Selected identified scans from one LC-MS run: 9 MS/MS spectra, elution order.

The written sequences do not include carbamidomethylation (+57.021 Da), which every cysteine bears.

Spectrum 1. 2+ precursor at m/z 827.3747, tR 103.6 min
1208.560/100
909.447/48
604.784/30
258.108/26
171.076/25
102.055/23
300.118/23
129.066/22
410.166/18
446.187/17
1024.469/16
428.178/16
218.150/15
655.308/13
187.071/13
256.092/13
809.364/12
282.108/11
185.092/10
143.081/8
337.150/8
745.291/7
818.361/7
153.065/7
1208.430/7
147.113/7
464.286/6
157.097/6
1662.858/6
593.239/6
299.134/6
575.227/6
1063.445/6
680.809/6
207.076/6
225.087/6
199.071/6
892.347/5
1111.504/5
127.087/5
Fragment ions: 102.06 [immonium E]; 129.07 [b2]; 147.11 [y1]; 157.10 [internal PS-28]; 185.09 [internal PS]; 187.07 [internal GE]; 218.15 [y2]; 258.11 [b3]; 282.11 [internal PSD-18]; 300.12 [internal PSD]; 428.18 [b5-18]; 446.19 [b5]; 464.29 [y4]; 593.24 [internal PSCTF]; 604.78 [y11^2]; 655.31 [y12^2]; 818.36 [precursor-18^2]; 909.45 [y8]; 1024.47 [y9]; 1111.50 [y10]; 1208.56 [y11]
Peptide: AGESTPSDPSCTFVAK
Match probability: 99%
Calculated mass: 1652.7352 Da | Share of listed intensity explained: 72% | From protein: non-specific serine/threonine protein kinase (bma-unc-22, A0A0K0JSP5)

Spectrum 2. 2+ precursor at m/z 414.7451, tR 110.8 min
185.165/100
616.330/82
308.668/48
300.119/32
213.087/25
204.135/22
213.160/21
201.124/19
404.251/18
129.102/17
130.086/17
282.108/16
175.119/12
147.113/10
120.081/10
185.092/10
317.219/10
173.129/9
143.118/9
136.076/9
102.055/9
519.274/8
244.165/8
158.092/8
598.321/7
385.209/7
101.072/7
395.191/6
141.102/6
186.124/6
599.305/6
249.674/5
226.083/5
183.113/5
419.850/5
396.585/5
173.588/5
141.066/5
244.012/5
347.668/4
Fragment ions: 129.10 [y1-18]; 130.09 [y1-17]; 147.11 [y1]; 173.13 [internal SI-28]; 183.11 [internal SI-18]; 185.09 [internal PD-28]; 185.17 [a2]; 186.12 [y2-18]; 201.12 [internal SI]; 204.14 [y2]; 213.09 [internal PD]; 213.16 [b2]; 282.11 [internal PDS-18]; 300.12 [internal PDS]; 308.67 [y6^2]; 317.22 [y3]; 404.25 [y4]; 519.27 [y5]; 598.32 [y6-18]; 599.31 [y6-17]; 616.33 [y6]
Peptide: LVPDSIGK
Match probability: 99%
Calculated mass: 827.4753 Da | Share of listed intensity explained: 79% | From protein: Small ribosomal subunit protein eS1 (Bma-rps-1, A8PJ38)

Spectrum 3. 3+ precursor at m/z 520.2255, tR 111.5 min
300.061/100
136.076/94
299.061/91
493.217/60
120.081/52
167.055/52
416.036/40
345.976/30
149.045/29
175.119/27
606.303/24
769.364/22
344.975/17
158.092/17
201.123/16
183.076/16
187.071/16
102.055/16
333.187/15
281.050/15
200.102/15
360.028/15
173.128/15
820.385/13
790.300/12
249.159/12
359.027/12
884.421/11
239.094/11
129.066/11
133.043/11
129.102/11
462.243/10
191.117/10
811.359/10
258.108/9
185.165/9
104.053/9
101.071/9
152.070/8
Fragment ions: 101.07 [immonium Q]; 102.06 [immonium E]; 104.05 [immonium M]; 133.04 [immonium C(cam)]; 136.08 [immonium Y]; 158.09 [y1-17]; 175.12 [y1]; 183.08 [b2-17]; 200.10 [b2]; 258.11 [internal AGE]; 333.19 [y3]; 493.22 [y4]; 606.30 [y5]; 769.36 [y6]; 790.30 [b8]
Peptide: AQMSDAGEYICSAR
Match probability: 90%
Calculated mass: 1557.6552 Da | Share of listed intensity explained: 37%

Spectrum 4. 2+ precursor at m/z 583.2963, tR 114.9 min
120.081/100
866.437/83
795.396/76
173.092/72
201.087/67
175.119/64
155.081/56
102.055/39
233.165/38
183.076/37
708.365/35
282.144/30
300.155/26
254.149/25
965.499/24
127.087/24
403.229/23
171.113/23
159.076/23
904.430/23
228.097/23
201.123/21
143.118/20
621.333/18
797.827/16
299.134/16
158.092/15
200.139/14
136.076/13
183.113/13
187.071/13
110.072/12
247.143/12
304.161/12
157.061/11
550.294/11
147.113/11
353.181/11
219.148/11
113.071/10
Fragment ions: 102.06 [a1]; 120.08 [immonium F]; 143.12 [internal AV-28]; 158.09 [y1-17]; 159.08 [internal AS]; 171.11 [internal AV]; 173.09 [a2]; 175.12 [y1]; 183.08 [b2-18]; 201.09 [b2]; 219.15 [internal FV-28]; 247.14 [internal FV]; 282.14 [b3-18]; 300.16 [b3]; 304.16 [y2]; 353.18 [b4-18]; 403.23 [y3]; 550.29 [y4]; 621.33 [y5]; 708.37 [y6]; 795.40 [y7]; 866.44 [y8]; 965.50 [y9]
Peptide: EAVASSAFVER
Match probability: 99%
Calculated mass: 1164.5775 Da | Share of listed intensity explained: 71% | From protein: Heat shock protein 90 (bma-hsp-90, A0A0H5S7Y7)

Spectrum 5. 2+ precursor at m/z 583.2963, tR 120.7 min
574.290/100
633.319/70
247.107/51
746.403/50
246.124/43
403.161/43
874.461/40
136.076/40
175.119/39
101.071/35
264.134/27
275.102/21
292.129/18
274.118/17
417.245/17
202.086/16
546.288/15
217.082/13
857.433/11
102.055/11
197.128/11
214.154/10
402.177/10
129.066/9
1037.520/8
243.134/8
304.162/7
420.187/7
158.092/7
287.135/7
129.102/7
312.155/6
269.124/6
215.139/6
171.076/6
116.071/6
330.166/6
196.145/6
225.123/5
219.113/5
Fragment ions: 101.07 [a1]; 102.06 [immonium E]; 136.08 [immonium Y]; 158.09 [y1-17]; 175.12 [y1]; 215.14 [internal EL-28]; 217.08 [internal SE]; 225.12 [internal EL-18]; 243.13 [internal EL]; 264.13 [a2]; 274.12 [b2-18]; 275.10 [b2-17]; 287.14 [y2-17]; 292.13 [b2]; 304.16 [y2]; 312.16 [internal LSE-18]; 330.17 [internal LSE]; 402.18 [b3-18]; 403.16 [b3-17]; 417.25 [y3]; 420.19 [b3]; 546.29 [y4]; 574.29 [precursor-18^2]; 633.32 [y5]; 746.40 [y6]; 857.43 [y7-17]; 874.46 [y7]; 1037.52 [y8]
Peptide: QYQLSELER
Match probability: 99%
Calculated mass: 1164.5775 Da | Share of listed intensity explained: 79% | From protein: Vitellogenin domain-containing protein (Bm14109, A0A4E9FEZ1)

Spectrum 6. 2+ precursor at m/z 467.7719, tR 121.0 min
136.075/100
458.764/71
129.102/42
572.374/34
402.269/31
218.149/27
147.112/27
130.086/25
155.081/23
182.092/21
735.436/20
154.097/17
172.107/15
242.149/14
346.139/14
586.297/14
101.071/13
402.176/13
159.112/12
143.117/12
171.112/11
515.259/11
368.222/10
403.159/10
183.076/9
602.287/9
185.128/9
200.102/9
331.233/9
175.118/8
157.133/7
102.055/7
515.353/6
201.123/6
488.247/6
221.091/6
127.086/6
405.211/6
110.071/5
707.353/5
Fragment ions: 101.07 [a1]; 129.10 [y1-18]; 130.09 [y1-17]; 136.08 [immonium Y]; 143.12 [internal GI-28]; 147.11 [y1]; 157.13 [internal IA-28]; 171.11 [internal GI]; 172.11 [a2]; 182.09 [b2-18]; 183.08 [b2-17]; 185.13 [internal IA]; 200.10 [b2]; 201.12 [y2-17]; 218.15 [y2]; 221.09 [internal YG]; 242.15 [internal GIA]; 331.23 [y3]; 346.14 [b3-17]; 368.22 [y7^2]; 402.18 [b4-18]; 402.27 [y4]; 403.16 [b4-17]; 405.21 [internal AYGI]; 458.76 [precursor-18^2]; 515.26 [b5-18]; 515.35 [y5]; 572.37 [y6]; 586.30 [b6-18]; 735.44 [y7]
Peptide: QAYGIALAK
Match probability: 99%
Calculated mass: 933.5284 Da | Share of listed intensity explained: 86% | From protein: Transketolase (bma-tkt-1, A0A0K0IYT1)

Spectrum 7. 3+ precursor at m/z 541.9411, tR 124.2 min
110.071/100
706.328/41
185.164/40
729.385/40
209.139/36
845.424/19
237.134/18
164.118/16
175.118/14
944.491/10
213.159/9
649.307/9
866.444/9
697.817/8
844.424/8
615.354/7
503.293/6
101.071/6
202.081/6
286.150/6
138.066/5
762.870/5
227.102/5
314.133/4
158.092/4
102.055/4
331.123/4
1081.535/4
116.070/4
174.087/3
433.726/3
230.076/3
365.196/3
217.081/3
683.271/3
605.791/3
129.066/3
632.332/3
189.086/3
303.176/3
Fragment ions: 101.07 [immonium Q]; 102.06 [immonium E]; 110.07 [immonium H]; 158.09 [y1-17]; 174.09 [internal NS-28]; 175.12 [y1]; 185.16 [a2]; 189.09 [internal SE-28]; 202.08 [internal NS]; 213.16 [b2]; 217.08 [internal SE]; 227.10 [internal PE]; 286.15 [y2-17]; 303.18 [y2]; 314.13 [internal PES]; 331.12 [internal NSE]; 365.20 [y6^2]; 433.73 [y7^2]; 503.29 [y4]; 605.79 [y10^2]; 632.33 [y5]; 649.31 [y11^2]; 697.82 [y12-17^2]; 706.33 [y12^2]; 729.39 [y6]; 762.87 [y13^2]; 866.44 [y7]; 1081.54 [y9]
Peptide: VINSESQHPESLQR
Match probability: 99%
Calculated mass: 1622.8012 Da | Share of listed intensity explained: 73% | From protein: Prion-like-, putative (Bma-ketn-1, A0A4E9FQM8)

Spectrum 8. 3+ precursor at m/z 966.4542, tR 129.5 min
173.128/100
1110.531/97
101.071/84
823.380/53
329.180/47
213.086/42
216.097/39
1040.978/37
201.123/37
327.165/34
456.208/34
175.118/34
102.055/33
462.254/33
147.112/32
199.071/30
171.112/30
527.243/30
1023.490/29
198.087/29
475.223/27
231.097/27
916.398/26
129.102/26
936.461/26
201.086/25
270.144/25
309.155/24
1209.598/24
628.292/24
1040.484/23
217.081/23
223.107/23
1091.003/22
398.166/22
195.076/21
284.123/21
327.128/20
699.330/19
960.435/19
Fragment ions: 101.07 [immonium Q]; 102.06 [immonium E]; 129.10 [y1-18]; 147.11 [y1]; 173.13 [a2]; 198.09 [internal QS-18]; 199.07 [internal SE-18]; 201.09 [internal EA]; 201.12 [b2]; 213.09 [internal ET-18]; 216.10 [internal QS]; 217.08 [internal SE]; 231.10 [internal ET]; 270.14 [internal ATP]; 309.16 [internal PTQ-18]; 327.17 [internal PTQ]; 329.18 [b3]; 456.21 [internal PTQE]; 462.25 [y4]; 475.22 [internal ITEM]; 527.24 [b5-18]; 628.29 [b6-18]; 699.33 [b7-18]; 823.38 [y7]; 936.46 [y8]; 1023.49 [y9]; 1040.48 [y19^2]; 1040.98 [y19^2 iso1]; 1091.00 [y20^2]; 1110.53 [y10]; 1209.60 [y11]
Peptide: SIQSETATPTQEAETNVSSITEMSEVK
Match probability: 90%
Calculated mass: 2896.3495 Da | Share of listed intensity explained: 84% | From protein: non-specific serine/threonine protein kinase (bma-unc-22, A0A0K0JSP5)

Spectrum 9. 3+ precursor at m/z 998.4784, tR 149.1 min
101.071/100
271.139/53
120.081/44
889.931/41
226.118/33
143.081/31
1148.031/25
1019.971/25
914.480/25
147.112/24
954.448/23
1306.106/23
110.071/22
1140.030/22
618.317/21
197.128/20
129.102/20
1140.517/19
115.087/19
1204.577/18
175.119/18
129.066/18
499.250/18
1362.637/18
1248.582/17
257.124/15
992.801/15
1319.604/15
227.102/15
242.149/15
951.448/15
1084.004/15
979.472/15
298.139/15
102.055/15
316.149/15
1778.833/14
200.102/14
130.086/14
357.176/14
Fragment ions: 101.07 [immonium Q]; 102.06 [immonium E]; 110.07 [immonium H]; 115.09 [a2]; 129.10 [y1-18]; 130.09 [y1-17]; 143.08 [b2]; 147.11 [y1]; 200.10 [internal AQ]; 226.12 [internal PQ]; 227.10 [internal EP]; 242.15 [internal QI]; 257.12 [internal QQ]; 271.14 [b3]; 298.14 [internal IDS-18]; 316.15 [internal IDS]; 357.18 [internal QID]; 499.25 [b5]; 889.93 [y15^2]; 914.48 [y8]; 954.45 [y16^2]; 992.80 [precursor-17^3]; 1019.97 [y17^2]; 1084.00 [y18^2]; 1148.03 [y19^2]; 1204.58 [y20^2]
Peptide: AAQIDSLQQMEPQLEEMHPEEVEAIK
Match probability: 90%
Calculated mass: 2992.4158 Da | Share of listed intensity explained: 70%

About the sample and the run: The sample is from Brugia malayi. Experimental condition: material: whole worms; time: adult male; treatment: PNGase F deglycosylation in 18O water; extract: total tryptic peptides (no enrichment). For digestion, trypsin was used. Measurements were performed with Q Exactive as the instrument.